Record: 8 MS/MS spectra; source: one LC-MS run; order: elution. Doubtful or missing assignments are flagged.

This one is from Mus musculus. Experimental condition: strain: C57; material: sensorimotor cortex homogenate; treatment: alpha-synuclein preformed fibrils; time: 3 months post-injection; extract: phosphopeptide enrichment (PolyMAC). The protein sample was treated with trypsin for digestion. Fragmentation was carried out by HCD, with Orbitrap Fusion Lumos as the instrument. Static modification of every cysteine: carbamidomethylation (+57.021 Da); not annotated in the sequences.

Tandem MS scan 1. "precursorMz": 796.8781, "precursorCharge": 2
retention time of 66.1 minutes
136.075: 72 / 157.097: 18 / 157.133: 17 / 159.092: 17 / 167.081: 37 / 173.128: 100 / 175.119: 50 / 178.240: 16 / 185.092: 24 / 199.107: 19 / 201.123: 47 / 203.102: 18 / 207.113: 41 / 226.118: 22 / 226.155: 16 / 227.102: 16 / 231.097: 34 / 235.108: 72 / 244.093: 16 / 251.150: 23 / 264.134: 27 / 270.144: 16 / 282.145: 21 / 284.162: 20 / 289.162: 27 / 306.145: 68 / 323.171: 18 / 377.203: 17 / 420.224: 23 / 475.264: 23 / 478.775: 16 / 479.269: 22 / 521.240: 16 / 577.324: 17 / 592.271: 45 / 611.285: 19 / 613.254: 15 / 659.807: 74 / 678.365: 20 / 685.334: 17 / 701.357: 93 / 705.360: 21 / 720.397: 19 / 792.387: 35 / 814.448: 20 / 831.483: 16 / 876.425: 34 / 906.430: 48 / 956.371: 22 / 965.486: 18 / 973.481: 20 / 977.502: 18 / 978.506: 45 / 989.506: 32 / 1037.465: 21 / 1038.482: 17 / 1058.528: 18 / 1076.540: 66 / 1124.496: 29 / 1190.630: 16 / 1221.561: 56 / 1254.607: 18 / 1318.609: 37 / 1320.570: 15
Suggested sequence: YAALSLS[Phospho]ETSLTEK
Posterior probability: 95%
Competing matches: YAALS[Phospho]LSETSLTEK - 5%
Same sequence; the site is what is uncertain.
PTMs: phosphorylation on S7
Monoisotopic mass: 1591.7382 Da
Share of listed intensity explained: 23%
Protein: Apical junction component 1 homolog (Ajm1, A2AJA9)
Position in protein: 503-516
Assigned peaks under the best match:
immonium Y: 136.075
a2: 207.113
b2: 235.108
b3: 306.145
y3: 377.203
y5: 577.324
y6: 678.365
y8-H3PO4: 876.425
y9-H3PO4: 989.506
y10-H3PO4: 1076.540

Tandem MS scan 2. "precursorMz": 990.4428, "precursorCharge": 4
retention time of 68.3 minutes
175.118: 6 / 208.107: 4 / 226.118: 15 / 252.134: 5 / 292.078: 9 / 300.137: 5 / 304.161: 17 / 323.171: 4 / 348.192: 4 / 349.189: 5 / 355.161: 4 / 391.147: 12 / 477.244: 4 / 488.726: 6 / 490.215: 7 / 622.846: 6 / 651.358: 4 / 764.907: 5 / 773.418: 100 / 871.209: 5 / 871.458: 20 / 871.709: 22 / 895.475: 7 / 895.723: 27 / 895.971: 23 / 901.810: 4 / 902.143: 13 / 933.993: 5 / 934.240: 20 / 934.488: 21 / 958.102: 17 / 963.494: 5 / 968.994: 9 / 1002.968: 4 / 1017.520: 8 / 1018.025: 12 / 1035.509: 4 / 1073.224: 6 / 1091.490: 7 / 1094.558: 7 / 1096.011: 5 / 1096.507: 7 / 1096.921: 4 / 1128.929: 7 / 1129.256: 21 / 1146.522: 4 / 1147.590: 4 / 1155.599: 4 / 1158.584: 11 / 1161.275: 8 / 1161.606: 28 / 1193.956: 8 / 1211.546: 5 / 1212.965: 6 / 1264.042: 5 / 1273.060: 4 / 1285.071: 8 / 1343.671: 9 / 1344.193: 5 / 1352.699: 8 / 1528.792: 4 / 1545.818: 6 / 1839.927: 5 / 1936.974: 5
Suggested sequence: ALYLEPSDGVS[Phospho]PTQETGEAQSQDDERSALDVASEQR
Posterior probability: 45%
Competing matches: ALYLEPS[Phospho]DGVSPTQETGEAQSQDDERSALDVASEQR - 10%
Same sequence; the site is what is uncertain.
Assigned peaks under the best match:
y1: 175.118
b3: 348.192
y18²⁺: 1002.968
y20²⁺: 1096.011
y20²⁺ isotope: 1096.507
y21²⁺: 1146.522
y12-NH3: 1343.671

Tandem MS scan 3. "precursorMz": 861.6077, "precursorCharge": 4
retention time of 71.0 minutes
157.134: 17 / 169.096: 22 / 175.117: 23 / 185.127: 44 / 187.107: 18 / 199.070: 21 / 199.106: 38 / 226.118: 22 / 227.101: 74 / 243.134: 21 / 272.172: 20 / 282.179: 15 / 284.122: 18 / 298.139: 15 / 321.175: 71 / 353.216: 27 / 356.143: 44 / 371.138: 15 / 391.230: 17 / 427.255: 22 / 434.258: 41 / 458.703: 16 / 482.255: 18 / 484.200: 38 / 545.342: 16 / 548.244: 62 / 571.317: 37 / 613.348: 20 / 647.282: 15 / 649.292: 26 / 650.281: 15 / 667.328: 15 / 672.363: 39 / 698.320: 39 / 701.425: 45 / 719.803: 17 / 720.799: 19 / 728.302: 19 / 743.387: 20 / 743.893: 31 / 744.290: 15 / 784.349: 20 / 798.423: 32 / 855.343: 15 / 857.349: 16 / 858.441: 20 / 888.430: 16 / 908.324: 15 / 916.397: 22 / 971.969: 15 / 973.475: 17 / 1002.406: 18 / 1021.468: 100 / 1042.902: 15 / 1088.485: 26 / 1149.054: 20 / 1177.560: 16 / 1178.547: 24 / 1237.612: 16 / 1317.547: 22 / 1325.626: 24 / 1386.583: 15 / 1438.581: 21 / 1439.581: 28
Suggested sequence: IALESVGQPEEQMESGNCS[Phospho]GGDDDWTHLSSK
Posterior probability: 85%
Competing matches: IALESVGQPEEQMES[Phospho]GNCSGGDDDWTHLSSK - 5%
Same sequence; the site is what is uncertain.
PTMs: phosphorylation on S19
Monoisotopic mass: 3442.3967 Da
Share of listed intensity explained: 33%
Protein: Sequestosome-1 (Sqstm1, Q64337)
Position in protein: 316-346
Assigned peaks under the best match:
a2: 157.134
b2: 185.127
y3: 321.175
int PEE: 356.143
b4: 427.255
y4: 434.258
int QPEE: 484.200
y5: 571.317
b6: 613.348
y12-H2O²⁺: 650.281
y6: 672.363
b8: 798.423
precursor-NH3⁴⁺: 857.349
y7: 858.441
y16²⁺: 908.324
y8: 973.475
y9: 1088.485
y12: 1317.547
y13-H3PO4: 1386.583

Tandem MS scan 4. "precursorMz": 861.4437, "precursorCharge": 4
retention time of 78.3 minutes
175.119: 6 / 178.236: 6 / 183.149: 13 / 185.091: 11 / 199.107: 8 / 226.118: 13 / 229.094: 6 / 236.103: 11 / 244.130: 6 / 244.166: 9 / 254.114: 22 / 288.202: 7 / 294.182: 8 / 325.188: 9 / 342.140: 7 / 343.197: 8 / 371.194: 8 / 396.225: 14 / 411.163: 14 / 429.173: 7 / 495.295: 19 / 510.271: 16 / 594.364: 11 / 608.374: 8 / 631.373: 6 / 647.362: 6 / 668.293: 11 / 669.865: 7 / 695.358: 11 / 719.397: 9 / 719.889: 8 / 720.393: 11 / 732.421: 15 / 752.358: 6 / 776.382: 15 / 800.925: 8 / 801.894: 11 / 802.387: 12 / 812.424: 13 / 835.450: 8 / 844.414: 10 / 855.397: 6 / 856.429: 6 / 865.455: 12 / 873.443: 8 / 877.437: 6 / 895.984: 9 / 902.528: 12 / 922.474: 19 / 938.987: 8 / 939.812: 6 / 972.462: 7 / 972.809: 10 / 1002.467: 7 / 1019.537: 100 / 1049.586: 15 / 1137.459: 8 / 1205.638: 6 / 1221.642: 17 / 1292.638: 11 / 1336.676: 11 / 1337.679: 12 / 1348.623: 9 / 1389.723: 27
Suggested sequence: VGGPLAVLGPS[Phospho]RSSEDLAGPLPSSVPSSTTSSKPK
Posterior probability: 30%
Competing matches: VGGPLAVLGPSRSS[Phospho]EDLAGPLPSSVPSSTTSSKPK - 30%; VGGPLAVLGPSRS[Phospho]SEDLAGPLPSSVPSSTTSSKPK - 30%
Same sequence; the site is what is uncertain.
Protein: SH2B adapter protein 1 (Sh2b1, Q91ZM2)
Position in protein: 114-148
Assigned peaks under the best match:
int AGP: 226.118
y2: 244.166
int GGPL: 325.188
int PSSV: 371.194
b6: 495.295
y10²⁺: 510.271
b7: 594.364
y6: 647.362
y14²⁺: 695.358
b16²⁺: 801.894
y8: 835.450
y9: 922.474
y10: 1019.537
y12: 1205.638
y14: 1389.723

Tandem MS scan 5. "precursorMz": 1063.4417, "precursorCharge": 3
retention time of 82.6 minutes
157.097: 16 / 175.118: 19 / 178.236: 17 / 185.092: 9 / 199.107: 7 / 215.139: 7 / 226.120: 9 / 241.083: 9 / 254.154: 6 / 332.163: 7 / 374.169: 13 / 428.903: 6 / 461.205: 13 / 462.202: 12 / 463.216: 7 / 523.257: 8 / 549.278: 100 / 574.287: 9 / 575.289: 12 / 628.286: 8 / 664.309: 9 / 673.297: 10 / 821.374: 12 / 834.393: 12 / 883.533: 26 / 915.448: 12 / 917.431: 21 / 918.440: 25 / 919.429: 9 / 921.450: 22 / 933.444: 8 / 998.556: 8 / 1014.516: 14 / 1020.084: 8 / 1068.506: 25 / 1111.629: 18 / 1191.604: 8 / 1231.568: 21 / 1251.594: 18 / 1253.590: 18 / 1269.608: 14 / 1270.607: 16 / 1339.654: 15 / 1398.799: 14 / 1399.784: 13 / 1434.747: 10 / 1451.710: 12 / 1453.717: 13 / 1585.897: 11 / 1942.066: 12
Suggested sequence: SAVHYDEDSGSEEET[Phospho]LQYFSAVDPNYR
Posterior probability: 25%
Competing matches: SAVHYDEDS[Phospho]GSEEETLQYFSAVDPNYR - 25%; SAVHYDEDSGS[Phospho]EEETLQYFSAVDPNYR - 25%; S[Phospho]AVHYDEDSGSEEETLQYFSAVDPNYR - 5%
Same sequence; the site is what is uncertain.
Protein: Autophagy-related protein 2 homolog B (Atg2b, Q80XK6)
Position in protein: 1007-1033
Assigned peaks under the best match:
y1: 175.118
y4: 549.278
y5: 664.309
b6: 673.297
y8: 921.450
y9: 1068.506
y10: 1231.568

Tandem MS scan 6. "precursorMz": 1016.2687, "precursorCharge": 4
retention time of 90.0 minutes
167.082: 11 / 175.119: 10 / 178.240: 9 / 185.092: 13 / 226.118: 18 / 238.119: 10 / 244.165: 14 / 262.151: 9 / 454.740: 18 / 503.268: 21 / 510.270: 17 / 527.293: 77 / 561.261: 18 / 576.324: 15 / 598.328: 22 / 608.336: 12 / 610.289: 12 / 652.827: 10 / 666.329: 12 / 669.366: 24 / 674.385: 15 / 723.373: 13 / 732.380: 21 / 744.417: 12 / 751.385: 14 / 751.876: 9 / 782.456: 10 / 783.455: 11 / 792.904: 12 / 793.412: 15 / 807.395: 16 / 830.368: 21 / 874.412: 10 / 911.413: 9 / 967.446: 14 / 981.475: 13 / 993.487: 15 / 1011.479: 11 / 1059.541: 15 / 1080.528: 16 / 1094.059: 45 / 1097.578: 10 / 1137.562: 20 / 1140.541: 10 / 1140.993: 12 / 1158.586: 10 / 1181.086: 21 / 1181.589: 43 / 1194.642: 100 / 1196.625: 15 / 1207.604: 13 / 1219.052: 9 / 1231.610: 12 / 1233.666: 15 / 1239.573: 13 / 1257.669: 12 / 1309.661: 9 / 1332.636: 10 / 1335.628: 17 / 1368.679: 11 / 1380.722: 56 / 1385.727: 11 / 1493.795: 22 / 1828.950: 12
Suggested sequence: SS[Phospho]PPRPQPPPPLLGTVSSPSSSPTHLWPSEVIAAPPSAR
Posterior probability: 70%
Competing matches: S[Phospho]SPPRPQPPPPLLGTVSSPSSSPTHLWPSEVIAAPPSAR - 20%
Same sequence; the site is what is uncertain.
Protein: Protein FAM117B (Fam117b, Q3U3E2)
Position in protein: 131-169
Assigned peaks under the best match:
int SP-H2O: 167.082
y1: 175.119
int SP: 185.092
int PQ: 226.118
y5-NH3: 510.270
y5: 527.293
b10²⁺: 561.261
int PPRPQ: 576.324
y6: 598.328
b12²⁺: 666.329
y7: 669.366
b7-H3PO4: 732.380
b14²⁺: 751.385
y8: 782.456
b15-H2O²⁺: 792.904
b15-H2O²⁺ isotope: 793.412
b7: 830.368
y21²⁺: 1094.059
y11: 1097.578
y22²⁺: 1137.562
y23²⁺: 1181.086
y23²⁺ isotope: 1181.589
y12: 1194.642
b24-H2O²⁺: 1207.604
b12-H3PO4: 1233.666
y26²⁺: 1309.661
b26-H2O²⁺: 1332.636
y13: 1380.722
b27-H3PO4²⁺: 1385.727
y14: 1493.795
y17: 1828.950

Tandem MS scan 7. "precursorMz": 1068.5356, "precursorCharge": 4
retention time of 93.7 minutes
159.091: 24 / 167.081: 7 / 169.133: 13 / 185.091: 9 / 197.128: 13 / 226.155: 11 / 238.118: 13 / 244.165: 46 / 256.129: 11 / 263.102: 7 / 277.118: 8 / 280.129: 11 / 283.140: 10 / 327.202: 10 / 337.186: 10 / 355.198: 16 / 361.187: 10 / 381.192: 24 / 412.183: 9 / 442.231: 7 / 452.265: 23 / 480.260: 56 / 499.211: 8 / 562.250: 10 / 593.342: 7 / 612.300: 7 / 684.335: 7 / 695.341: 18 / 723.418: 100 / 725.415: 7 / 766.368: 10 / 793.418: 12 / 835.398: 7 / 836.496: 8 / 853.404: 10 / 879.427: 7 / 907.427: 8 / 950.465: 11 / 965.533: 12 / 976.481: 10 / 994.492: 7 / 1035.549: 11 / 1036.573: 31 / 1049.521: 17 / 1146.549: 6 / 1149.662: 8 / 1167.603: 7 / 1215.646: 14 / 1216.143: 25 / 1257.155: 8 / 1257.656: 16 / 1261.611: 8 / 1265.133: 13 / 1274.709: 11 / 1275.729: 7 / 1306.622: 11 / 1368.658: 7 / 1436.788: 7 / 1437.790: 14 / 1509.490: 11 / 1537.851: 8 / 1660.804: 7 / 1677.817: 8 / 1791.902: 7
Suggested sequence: VPSAPGQESPVPDTKST[Phospho]PPTRNEPTTPSWLAEIPPWVPK
Posterior probability: 45%
Competing matches: VPSAPGQESPVPDTKS[Phospho]TPPTRNEPTTPSWLAEIPPWVPK - 25%; VPSAPGQESPVPDT[Phospho]KSTPPTRNEPTTPSWLAEIPPWVPK - 10%
Same sequence; the site is what is uncertain.
Assigned peaks under the best match:
immonium W: 159.091
int PS-H2O: 167.081
a2: 169.133
int PS: 185.091
b2: 197.128
y2-H2O: 226.155
int PSA-H2O: 238.118
y2: 244.165
int PSA: 256.129
int PGQ: 283.140
a4: 327.202
b4-H2O: 337.186
b4: 355.198
int PPW: 381.192
int PGQE: 412.183
int PDTK: 442.231
int PPWV: 480.260
int PGQES: 499.211
int PSWLAE: 684.335
int PPTRNE: 695.341
y6: 723.418
b8: 766.368
b9-H2O: 835.398
y7: 836.496
b9: 853.404
b18-H3PO4²⁺: 879.427
b10: 950.465
y8: 965.533
y9: 1036.573
b11: 1049.521
y10: 1149.662
y22²⁺: 1257.155
y22²⁺ isotope: 1257.656
b13: 1261.611
b17-H3PO4: 1660.804

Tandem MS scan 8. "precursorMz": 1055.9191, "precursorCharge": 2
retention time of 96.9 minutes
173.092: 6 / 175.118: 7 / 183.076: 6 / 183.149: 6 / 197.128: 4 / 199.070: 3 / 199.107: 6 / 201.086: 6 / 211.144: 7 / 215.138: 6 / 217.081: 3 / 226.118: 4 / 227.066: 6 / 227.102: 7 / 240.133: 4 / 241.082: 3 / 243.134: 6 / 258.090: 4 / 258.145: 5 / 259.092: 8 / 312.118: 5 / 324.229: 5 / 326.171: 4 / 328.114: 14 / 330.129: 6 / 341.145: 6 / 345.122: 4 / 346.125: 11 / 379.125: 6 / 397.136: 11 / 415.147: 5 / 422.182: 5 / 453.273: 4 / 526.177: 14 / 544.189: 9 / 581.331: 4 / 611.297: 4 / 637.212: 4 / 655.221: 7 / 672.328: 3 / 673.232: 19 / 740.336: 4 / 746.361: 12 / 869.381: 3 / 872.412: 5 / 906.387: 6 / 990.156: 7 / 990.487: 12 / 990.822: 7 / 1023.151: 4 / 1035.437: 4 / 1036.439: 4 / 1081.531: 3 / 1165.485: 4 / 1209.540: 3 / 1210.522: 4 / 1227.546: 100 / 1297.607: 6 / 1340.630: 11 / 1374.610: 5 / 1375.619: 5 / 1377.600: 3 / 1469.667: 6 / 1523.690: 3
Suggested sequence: [Acetyl]-SDTS[Phospho]EEIPNFEEMFASR
Posterior probability: 60%
Competing matches: [Acetyl]-S[Phospho]DTSEEIPNFEEMFASR - 30%; [Acetyl]-SDT[Phospho]SEEIPNFEEMFASR - 5%
Same sequence; the site is what is uncertain.
Protein: RNA guanine-N7 methyltransferase activating subunit (Ramac, Q9CQY2)
Position in protein: 2-18
Assigned peaks under the best match:
y1: 175.118
int IP-CO: 183.149
int IP: 211.144
int EI-CO: 215.138
a2: 217.081
b2-H2O: 227.066
int EE-H2O: 241.082
int EI: 243.134
int EE: 259.092
b3-H2O: 328.114
b3: 346.125
b4-H3PO4: 415.147
b5-H3PO4: 544.189
y5: 611.297
b6-H3PO4: 673.232
y6: 740.336
y7: 869.381
y10-H2O: 1209.540
y10-NH3: 1210.522
y10: 1227.546
y11: 1340.630
y12: 1469.667